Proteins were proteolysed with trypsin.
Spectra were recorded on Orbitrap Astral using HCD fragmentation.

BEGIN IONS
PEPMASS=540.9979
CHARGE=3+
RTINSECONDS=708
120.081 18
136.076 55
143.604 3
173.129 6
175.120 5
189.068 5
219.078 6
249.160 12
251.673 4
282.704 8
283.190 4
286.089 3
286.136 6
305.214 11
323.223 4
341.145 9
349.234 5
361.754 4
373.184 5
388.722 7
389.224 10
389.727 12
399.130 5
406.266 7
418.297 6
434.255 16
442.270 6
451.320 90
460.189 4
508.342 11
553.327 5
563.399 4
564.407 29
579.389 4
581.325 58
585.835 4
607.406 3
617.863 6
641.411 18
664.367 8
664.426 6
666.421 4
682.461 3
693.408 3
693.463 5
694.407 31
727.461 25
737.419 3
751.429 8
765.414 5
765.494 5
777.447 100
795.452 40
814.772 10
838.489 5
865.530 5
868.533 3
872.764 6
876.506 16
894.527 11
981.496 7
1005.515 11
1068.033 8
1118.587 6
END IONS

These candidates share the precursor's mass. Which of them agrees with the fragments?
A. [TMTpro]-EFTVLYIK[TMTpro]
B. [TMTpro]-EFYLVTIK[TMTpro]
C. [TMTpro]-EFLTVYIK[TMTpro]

Candidate C.

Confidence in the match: 0.99
Matched peaks:
- 120.081: imm. F
- 136.076: imm. Y
- 282.704: y2^2+
- 305.214: intact tag
- 406.266: a1
- 434.255: b1
- 451.320: y1
- 553.327: a2
- 564.407: y2
- 581.325: b2
- 666.421: a3
- 694.407: b3
- 727.461: y3
- 777.447: b4-H2O
- 795.452: b4
- 876.506: b5-H2O
- 894.527: b5